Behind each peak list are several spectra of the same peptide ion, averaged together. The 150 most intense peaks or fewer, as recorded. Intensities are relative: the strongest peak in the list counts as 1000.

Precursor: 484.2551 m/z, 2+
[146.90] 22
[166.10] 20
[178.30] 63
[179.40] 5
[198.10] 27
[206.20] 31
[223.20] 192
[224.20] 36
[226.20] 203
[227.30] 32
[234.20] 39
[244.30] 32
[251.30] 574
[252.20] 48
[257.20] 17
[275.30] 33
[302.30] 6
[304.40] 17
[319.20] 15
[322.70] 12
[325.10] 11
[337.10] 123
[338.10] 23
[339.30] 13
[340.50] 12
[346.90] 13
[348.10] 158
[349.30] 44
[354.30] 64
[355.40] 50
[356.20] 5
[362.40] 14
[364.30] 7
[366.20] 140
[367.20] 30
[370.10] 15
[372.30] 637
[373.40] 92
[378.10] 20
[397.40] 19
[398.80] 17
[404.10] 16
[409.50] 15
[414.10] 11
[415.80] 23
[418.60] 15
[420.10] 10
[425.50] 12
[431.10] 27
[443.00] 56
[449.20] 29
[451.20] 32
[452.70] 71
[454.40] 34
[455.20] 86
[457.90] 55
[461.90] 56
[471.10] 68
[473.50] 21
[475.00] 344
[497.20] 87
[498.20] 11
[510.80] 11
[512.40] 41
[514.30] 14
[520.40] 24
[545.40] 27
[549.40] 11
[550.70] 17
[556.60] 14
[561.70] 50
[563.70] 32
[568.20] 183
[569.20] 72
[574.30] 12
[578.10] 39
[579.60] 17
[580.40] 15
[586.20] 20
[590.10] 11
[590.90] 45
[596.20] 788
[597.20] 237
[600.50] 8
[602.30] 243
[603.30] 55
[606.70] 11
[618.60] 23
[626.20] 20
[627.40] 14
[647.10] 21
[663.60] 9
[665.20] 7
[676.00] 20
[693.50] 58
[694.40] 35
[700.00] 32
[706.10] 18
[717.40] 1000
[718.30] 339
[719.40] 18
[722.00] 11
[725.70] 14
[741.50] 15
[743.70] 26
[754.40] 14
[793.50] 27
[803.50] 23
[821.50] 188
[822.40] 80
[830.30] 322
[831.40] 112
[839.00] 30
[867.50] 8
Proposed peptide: HLDMVPQK
Assignment confidence: almost certain, 99%
Mods: none
Formula: C42H70N12O12S
Theoretical neutral mass: 966.4957 Da
Explained intensity: 70%
Species: Escherichia coli
Order not fixed by the main ion series: none
Assignments: {"275.30": "y2", "372.30": "y3", "602.30": "y5", "717.40": "y6", "830.30": "y7", "251.30": "b2", "366.20": "b3", "497.20": "b4", "596.20": "b5", "821.50": "b7", "354.30": "y3-H2O", "348.10": "b3-H2O", "803.50": "b7-H2O", "223.20": "a2", "568.20": "a5", "475.00": "precursor-H2O 2+", "367.20": "b3 M+1", "373.40": "y3 M+1", "498.20": "b4 M+1", "597.20": "b5 M+1", "603.30": "y5 M+1", "718.30": "y6 M+1", "822.40": "b7 M+1", "831.40": "y7 M+1"}

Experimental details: Species sampled: Escherichia coli. MS2 fragmentation method: CID. Expect fragment mass errors of up to 0.5 m/z.